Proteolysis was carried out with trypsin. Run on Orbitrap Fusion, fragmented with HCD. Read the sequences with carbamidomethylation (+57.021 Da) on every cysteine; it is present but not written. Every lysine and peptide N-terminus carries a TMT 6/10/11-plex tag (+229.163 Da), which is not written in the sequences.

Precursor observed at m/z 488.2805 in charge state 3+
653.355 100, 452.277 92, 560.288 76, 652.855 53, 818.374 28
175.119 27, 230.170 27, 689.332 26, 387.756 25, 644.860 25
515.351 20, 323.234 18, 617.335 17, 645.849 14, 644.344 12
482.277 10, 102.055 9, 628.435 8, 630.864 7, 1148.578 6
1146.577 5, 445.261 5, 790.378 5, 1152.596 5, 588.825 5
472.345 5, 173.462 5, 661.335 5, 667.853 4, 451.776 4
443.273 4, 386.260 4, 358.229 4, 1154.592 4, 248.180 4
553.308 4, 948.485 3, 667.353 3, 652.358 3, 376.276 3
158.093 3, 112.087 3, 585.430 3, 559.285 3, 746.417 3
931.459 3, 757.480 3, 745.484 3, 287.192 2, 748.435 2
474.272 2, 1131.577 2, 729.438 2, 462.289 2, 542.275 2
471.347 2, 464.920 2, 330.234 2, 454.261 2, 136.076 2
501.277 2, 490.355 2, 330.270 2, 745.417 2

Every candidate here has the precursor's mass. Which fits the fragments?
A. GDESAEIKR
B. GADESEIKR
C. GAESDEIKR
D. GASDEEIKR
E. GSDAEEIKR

D: GASDEEIKR. b and y ions with a match: 9 for A, 11 for B, 12 for C, 14 for D and 11 for E.

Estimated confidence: 99%
Interpreted peaks:
E immonium: 102.055
R-NH3 immonium: 112.087
y1-NH3+: 158.093
y1+: 175.119
cleaved tag: 230.170
b1+: 287.192
y3++: 323.234
a2+: 330.234
b2+: 358.229
y4++: 387.756
y5-H2O++: 443.273
b3+: 445.261
y5++: 452.277
int(IK): 471.347
prec-H2O+++: 482.277
y6-NH3++: 501.277
y2-NH3+: 515.351
b4-H2O+: 542.275
y7++: 553.308
b4+: 560.288
y8++: 588.825
y3-NH3+: 628.435
b8++: 644.860
a5+: 661.335
b5+: 689.332
int(EEIK): 729.438
y4-NH3+: 757.480
a6+: 790.378
b6+: 818.374
b7+: 931.459